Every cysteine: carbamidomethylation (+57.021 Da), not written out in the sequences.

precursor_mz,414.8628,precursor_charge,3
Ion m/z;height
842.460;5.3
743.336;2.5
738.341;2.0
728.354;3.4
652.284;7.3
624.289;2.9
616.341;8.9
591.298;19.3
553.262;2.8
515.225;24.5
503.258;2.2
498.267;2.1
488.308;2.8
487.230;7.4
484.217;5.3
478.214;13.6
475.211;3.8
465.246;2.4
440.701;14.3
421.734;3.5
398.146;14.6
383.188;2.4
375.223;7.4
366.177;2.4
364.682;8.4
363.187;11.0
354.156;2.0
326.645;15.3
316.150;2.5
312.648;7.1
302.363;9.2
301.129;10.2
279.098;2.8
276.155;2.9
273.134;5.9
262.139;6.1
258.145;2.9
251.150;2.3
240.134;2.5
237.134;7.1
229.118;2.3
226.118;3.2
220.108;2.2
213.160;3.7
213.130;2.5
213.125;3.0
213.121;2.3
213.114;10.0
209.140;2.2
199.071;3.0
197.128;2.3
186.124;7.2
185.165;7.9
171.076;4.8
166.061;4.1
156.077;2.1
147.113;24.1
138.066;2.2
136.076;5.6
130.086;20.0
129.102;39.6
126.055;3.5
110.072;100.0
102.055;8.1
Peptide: HYDVHLDSEK [0.99]
Modified residues: none | Monoisotopic mass: 1241.5677 Da | Matched intensity: 76% | Order not fixed by the main ion series: D3-V4
Peak assignments: 102.055 = immonium E, 110.072 = immonium H, 129.102 = y1-18, 130.086 = y1-17, 136.076 = immonium Y, 147.113 = y1, 209.140 = int(VH-28), 229.118 = int(LD), 237.134 = int(VH), 251.150 = int(HL), 258.145 = y2-18, 273.134 = a2, 276.155 = y2, 279.098 = int(YD), 301.129 = b2, 316.150 = int(LDS), 326.645 = b5^2, 363.187 = y3, 364.682 = y6^2, 366.177 = int(HLD), 383.188 = b6^2, 398.146 = b3-18, 440.701 = b7^2, 465.246 = int(DVHL), 475.211 = b8-18^2, 478.214 = y4, 484.217 = b8^2, 487.230 = a4, 515.225 = b4, 553.262 = y9^2, 591.298 = y5, 624.289 = a5, 652.284 = b5, 728.354 = y6

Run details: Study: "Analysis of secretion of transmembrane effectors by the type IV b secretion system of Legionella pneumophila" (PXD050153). The sample under study is from Legionella pneumophila. The digesting enzyme was trypsin. Precursors were fragmented using HCD; instrument: Q Exactive.